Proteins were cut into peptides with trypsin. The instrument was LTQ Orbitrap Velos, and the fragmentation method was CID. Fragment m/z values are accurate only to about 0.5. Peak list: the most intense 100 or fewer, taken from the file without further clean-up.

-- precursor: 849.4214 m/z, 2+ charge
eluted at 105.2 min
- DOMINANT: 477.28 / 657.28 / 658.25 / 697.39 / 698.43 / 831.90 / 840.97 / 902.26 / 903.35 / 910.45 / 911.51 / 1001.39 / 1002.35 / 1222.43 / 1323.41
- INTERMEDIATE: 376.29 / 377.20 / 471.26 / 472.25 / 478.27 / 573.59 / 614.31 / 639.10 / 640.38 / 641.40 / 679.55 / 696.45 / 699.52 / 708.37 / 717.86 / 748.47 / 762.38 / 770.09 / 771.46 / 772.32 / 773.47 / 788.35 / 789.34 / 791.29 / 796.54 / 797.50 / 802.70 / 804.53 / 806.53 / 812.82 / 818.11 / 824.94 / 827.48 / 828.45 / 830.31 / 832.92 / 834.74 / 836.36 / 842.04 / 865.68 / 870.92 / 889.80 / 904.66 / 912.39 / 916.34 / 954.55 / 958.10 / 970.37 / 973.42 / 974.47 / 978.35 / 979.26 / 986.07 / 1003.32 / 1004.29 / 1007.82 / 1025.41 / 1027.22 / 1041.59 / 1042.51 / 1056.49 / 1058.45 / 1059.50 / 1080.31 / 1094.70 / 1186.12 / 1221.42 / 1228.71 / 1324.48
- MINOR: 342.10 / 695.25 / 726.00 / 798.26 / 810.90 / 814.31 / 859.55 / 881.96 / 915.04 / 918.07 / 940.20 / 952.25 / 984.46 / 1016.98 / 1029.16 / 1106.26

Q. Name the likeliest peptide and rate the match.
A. C[Nethylmaleimide]IEWMGGVGYTK[TMT6plex], almost certain

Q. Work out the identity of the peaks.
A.
m/z 342.10: b2
m/z 376.29: y1
m/z 471.26: b3
m/z 477.28: y2
m/z 478.27: y2 13C
m/z 614.31: y9(2+)
m/z 640.38: y3
m/z 641.40: y3 13C
m/z 657.28: b4
m/z 697.39: y4
m/z 788.35: b5
m/z 796.54: y5
m/z 902.26: b7
m/z 910.45: y7
m/z 973.42: a8
m/z 1001.39: b8
m/z 1041.59: y8
m/z 1058.45: b9
m/z 1221.42: b10